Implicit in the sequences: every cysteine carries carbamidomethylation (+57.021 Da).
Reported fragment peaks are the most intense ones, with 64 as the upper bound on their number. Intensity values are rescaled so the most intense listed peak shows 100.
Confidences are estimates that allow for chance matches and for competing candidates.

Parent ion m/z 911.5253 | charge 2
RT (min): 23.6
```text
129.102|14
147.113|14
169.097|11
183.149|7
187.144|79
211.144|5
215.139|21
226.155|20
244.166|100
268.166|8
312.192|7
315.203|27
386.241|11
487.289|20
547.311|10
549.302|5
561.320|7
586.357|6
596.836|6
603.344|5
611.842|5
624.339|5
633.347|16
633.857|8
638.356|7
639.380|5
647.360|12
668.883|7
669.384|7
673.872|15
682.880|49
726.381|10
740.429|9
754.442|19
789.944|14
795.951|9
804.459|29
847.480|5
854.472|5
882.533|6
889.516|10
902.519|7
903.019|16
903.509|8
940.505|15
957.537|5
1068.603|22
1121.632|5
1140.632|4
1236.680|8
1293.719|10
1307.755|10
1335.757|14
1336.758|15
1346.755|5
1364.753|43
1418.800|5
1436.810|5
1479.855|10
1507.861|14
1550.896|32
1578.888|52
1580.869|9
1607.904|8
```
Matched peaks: {"147.113": "y1 +K", "244.166": "y2 +P", "315.203": "y3 +A", "386.241": "y4 +A", "487.289": "y5 +T", "586.357": "y6 +V", "754.442": "y8 +PA", "882.533": "y9 +K", "1140.632": "y11 +EE", "1607.904": "y15", "804.459": "y15^2+", "215.139": "b2 +TI", "312.192": "b3 +P", "940.505": "b8", "1068.603": "b9 +K", "1236.680": "b11 +PA", "1335.757": "b12 +V", "1436.810": "b13 +T", "1507.861": "b14 +A", "1578.888": "b15 +A", "789.944": "b15^2+", "129.102": "y1-18", "226.155": "y2-18", "639.380": "y7-18", "795.951": "y15-17^2+", "1418.800": "b13-18", "187.144": "a2", "1479.855": "a14", "1550.896": "a15", "902.519": "precursor-18^2+", "903.019": "precursor-17^2+", "169.097": "int(PA)", "183.149": "int(IP-28)", "211.144": "int(IP)", "268.166": "int(PAV)", "726.381": "int(PITREE)", "1336.758": "b12 isotope"}
Best hit: TIPITREEKPAVTAAPK
Conf.: high, 99%
PTMs: none; Error: +0.0 ppm; Backbone bonds with an ion: 11 of 16; Protein match: Alpha-crystallin B chain (CRYAB, P02511); Neutral mass: 1821.036 Da

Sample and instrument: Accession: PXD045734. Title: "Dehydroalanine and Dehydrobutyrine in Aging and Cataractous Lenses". Biological source: Homo sapiens. The study quantifies dehydroalanine and dehydrobutyrine modifications on human lens proteins as a function of donor age and age-related nuclear cataract. Lenses from donors of different age groups, with or without cataract, were dissected into regions and fractionated by solubility before label-free proteomics. Recorded for this sample: material: lens fiber cells; extract: urea-insoluble fraction. Cleavage enzyme: trypsin. Note that the data were acquired on Q Exactive with HCD fragmentation.